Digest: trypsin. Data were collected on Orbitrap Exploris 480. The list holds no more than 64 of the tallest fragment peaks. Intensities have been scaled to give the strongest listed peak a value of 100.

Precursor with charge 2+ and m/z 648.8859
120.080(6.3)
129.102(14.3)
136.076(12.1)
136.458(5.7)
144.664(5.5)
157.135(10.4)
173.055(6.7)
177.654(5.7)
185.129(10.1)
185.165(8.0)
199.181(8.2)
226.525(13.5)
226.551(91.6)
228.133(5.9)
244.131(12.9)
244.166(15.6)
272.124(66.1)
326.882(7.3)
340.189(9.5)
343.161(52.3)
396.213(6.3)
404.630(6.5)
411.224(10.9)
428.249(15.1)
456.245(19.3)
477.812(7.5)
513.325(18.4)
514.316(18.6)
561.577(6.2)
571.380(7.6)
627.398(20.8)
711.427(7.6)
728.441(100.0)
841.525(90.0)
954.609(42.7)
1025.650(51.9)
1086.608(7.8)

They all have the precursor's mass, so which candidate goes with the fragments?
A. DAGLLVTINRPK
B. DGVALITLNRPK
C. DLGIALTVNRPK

(B)
Matched b and y ions stand at 4 for A, 12 for B and 2 for C.

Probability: 99%
Matched peaks: 129.102 [y1-18] | 157.135 [int(AL-28)] | 173.055 [b2] | 185.129 [int(AL)] | 228.133 [int(LN)] | 244.131 [a3] | 244.166 [y2] | 272.124 [b3] | 343.161 [b4] | 428.249 [a5] | 456.245 [b5] | 477.812 [y8^2] | 513.325 [y9^2] | 627.398 [y5] | 728.441 [y6] | 841.525 [y7] | 954.609 [y8] | 1025.650 [y9]